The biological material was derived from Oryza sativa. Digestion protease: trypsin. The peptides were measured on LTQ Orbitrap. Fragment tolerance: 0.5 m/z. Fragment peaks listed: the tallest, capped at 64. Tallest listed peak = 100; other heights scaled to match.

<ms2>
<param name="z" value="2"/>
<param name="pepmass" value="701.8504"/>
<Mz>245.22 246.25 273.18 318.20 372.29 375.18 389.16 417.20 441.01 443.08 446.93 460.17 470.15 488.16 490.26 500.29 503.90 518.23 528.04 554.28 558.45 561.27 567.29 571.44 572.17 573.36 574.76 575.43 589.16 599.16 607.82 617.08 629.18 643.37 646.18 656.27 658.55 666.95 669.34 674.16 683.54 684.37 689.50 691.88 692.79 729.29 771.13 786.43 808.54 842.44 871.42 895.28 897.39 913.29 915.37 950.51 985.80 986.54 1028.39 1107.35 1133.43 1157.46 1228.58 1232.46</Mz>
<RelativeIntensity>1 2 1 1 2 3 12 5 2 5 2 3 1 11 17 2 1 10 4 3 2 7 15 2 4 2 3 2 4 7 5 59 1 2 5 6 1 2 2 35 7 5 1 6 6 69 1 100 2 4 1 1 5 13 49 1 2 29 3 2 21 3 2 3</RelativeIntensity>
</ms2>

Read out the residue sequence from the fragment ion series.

The precursor ion (m/z 701.8504, charge 2+) has a neutral mass of 1401.686 Da.

The y ions, taken from the C-terminus, build up from water plus a proton (19.018):
y 375.18: +356.16 = a gap, left open
y 490.26: +115.08 = D
y 561.27: +71.01 = A
y 729.29: +168.02 = a mass that would fit A + P
y 786.43: +57.14 = G
y 915.37: +128.94 = E
y 986.54: +71.17 = A
y 1133.43: +146.89 = F
y 1232.46: +99.03 = V
Subtracting the last y ion from MH+: 170.23 = a mass that would fit A + V, or G + L/I

b series, reading in from the N-terminus, initial value a proton (1.007):
b 417.20: +416.19 = a gap, left open
b 488.16: +70.96 = A
b 674.16: +186.00 = a mass that would fit W, or A + D, or E + G, or S + V
b 842.44: +168.28 = a mass that would fit A + P
b 913.29: +70.85 = A
b 1028.39: +115.10 = D
b 1157.46: +129.07 = E
b 1228.58: +71.12 = A
What is left from the last b ion to MH+ less water: 156.10 = R

From these steps alone: {170.23}VFAEG{168.28}ADEAR.

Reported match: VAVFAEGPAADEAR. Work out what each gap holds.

170.23 Da is VA, whose residues add up to 170.106.
168.28 Da is PA, whose residues add up to 168.090.
Total: 1401.689 Da calculated, 1401.686 Da from the precursor.

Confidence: 99%
Fragment ions: 375.18 -> y3+; 389.16 -> a4+; 417.20 -> b4+; 460.17 -> a5+; 488.16 -> b5+; 490.26 -> y4+; 561.27 -> y5+; 567.29 -> y11++; 589.16 -> a6+; 599.16 -> b6-H2O+; 617.08 -> b6+ or y12++; 656.27 -> b7-H2O+; 674.16 -> b7+; 692.79 -> p-H2O++; 729.29 -> y7+; 786.43 -> y8+; 842.44 -> b9+; 897.39 -> y9-H2O+; 913.29 -> b10+; 915.37 -> y9+; 986.54 -> y10+; 1028.39 -> b11+; 1133.43 -> y11+; 1157.46 -> b12+; 1228.58 -> b13+; 1232.46 -> y12+